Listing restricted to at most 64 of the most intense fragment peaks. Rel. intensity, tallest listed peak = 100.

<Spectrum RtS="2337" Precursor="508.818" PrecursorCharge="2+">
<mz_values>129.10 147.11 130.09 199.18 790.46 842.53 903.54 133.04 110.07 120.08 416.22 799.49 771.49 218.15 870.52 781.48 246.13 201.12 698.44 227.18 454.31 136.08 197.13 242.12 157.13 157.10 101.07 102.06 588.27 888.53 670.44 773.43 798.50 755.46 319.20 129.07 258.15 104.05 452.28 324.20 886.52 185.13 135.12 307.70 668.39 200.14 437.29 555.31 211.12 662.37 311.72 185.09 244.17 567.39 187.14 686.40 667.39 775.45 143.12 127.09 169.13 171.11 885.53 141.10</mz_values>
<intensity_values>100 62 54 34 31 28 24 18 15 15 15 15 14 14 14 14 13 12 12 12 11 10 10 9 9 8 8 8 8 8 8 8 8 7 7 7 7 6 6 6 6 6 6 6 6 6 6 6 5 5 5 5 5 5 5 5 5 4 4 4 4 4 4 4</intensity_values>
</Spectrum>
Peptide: ILARLMTAK
Probability: 0.99
PTMs: none | Elemental formula: C45H85N13O11S | Theoretical neutral mass: 1015.6212 Da | Backbone bonds with an ion: 7 of 8 | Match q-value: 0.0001 | Source protein: Presequence protease, mitochondrial (Pitrm1, Q8K411) | Order taken from the database: A3-R4
Peak annotations: y1 147.11; y2 218.15; y3 319.20; y7 790.46; y8 903.54; y8++ 452.28; b2 227.18; b4 454.31; b5 567.39; b6 698.44; b7 799.49; b8 870.52; y1-H2O 129.10; y1-NH3 130.09; y2-H2O 200.14; y2-NH3 201.12; y7-NH3 773.43; y8-H2O 885.53; y8-NH3 886.52; b4-NH3 437.29; b7-H2O 781.48; a2 199.18; a6 670.44; a7 771.49; a8 842.53; int. LA-CO 157.13; int. LA 185.13; immonium M 104.05

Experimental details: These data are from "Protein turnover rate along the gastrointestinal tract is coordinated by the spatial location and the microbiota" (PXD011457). Species of origin: Mus musculus. Experimental condition: fraction: SAX fraction pH 11. Digestion of the proteins employed trypsin. Fragmentation = HCD.